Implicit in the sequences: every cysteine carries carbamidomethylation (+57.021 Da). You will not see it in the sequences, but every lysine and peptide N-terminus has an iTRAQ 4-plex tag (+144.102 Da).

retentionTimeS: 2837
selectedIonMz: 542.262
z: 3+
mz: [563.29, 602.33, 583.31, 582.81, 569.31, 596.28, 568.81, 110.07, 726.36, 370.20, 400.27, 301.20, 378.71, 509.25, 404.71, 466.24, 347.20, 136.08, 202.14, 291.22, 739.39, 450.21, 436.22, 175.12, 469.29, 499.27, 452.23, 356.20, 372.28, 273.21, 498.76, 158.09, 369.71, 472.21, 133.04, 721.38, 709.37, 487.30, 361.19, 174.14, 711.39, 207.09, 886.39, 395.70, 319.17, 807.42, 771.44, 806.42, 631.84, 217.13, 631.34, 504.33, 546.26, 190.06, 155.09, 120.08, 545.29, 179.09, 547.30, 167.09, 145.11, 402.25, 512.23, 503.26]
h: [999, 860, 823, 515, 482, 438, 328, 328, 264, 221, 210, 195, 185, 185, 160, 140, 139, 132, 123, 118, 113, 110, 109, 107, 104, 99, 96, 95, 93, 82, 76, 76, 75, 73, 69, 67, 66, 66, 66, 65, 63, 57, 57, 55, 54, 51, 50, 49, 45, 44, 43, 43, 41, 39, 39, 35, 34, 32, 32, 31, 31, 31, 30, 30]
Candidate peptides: {"GVVSDHCYPFSGR": 0.99}
Chemical formula: C68[13C]3H105N20[15N]O21S
Intensity explained: 48%
Residues the ladder does not order: G1-V2, S11-G12
Explained peaks: 110.07 -> immonium H, 120.08 -> immonium F, 133.04 -> immonium C(cam), 136.08 -> immonium Y, 158.09 -> y_1-NH3, 175.12 -> y_1, 273.21 -> a_2, 301.20 -> b_2, 319.17 -> y_3, 361.19 -> b_6-H2O++, 370.20 -> b_6++, 372.28 -> a_3, 400.27 -> b_3, 450.21 -> b_7++, 466.24 -> y_4, 469.29 -> b_4-H2O, 487.30 -> b_4, 512.23 -> y_8++, 545.29 -> y_5-H2O, 546.26 -> y_5-NH3, 563.29 -> y_5, 602.33 -> b_5, 711.39 -> a_6, 721.38 -> b_6-H2O, 726.36 -> y_6, 739.39 -> b_6, 886.39 -> y_7

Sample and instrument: organism=Homo sapiens. The study examines the proteomic basis of intracranial aneurysm formation, rupture and subsequent cerebral vasospasm. Pooled brain vessel tissue and serum from three patient subgroups with intracranial aneurysm and a control group without cerebrovascular disorder were compared by iTRAQ labelling, with each run holding all four groups. Protein digestion was performed with trypsin. Acquisition: HCD on LTQ Orbitrap.